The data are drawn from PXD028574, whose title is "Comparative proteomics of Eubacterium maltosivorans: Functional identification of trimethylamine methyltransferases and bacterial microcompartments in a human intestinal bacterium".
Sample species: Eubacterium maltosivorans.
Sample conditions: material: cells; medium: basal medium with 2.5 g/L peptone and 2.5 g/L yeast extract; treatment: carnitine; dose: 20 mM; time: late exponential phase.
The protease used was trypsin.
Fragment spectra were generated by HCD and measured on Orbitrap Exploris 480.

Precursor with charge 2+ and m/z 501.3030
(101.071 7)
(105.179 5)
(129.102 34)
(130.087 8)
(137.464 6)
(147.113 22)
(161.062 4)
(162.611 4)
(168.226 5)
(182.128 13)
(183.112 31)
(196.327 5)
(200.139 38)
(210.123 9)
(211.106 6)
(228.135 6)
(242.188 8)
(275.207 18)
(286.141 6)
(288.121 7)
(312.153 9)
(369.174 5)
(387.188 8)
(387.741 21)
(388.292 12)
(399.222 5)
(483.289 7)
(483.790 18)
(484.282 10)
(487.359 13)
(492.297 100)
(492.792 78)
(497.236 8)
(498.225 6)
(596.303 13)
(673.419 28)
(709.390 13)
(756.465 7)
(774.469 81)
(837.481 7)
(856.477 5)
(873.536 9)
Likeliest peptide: QVTGEVLKK
Estimated confidence: near certain
Modified residues: none
Chemical formula: C44H80N12O14
Precursor mass error: -0.2 ppm
Explained intensity: 83%
Backbone bonds with an ion: 7 of 8
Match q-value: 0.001
Protein match: N-acetyl-gamma-glutamyl-phosphate reductase (argC, A0A4P9C4X8)
Residues: 84-92
Precursor neutral mass: 1000.591 Da
Annotated peaks: 492.30 p-H2O++ | 774.47 y7 | 492.79 p-NH3++ | 200.14 a2 | 129.10 y1-H2O | 673.42 y6 | 147.11 y1 | 387.74 y7++ | 275.21 y2 | 596.30 b6-H2O | 709.39 b7-H2O | 487.36 y4 | 388.29 y3 | 210.12 b2-H2O | 873.54 y8 | 312.15 b3-NH3 | 242.19 internal LK | 130.09 y1-NH3 | 497.24 b5-H2O | 387.19 internal VTGE | 101.07 a1 | 756.47 y7-H2O | 837.48 b8-H2O | 498.23 b5-NH3 | 211.11 b2-NH3 | 286.14 internal GEV | 228.14 b2 | 399.22 internal GEVL | 369.17 b4-NH3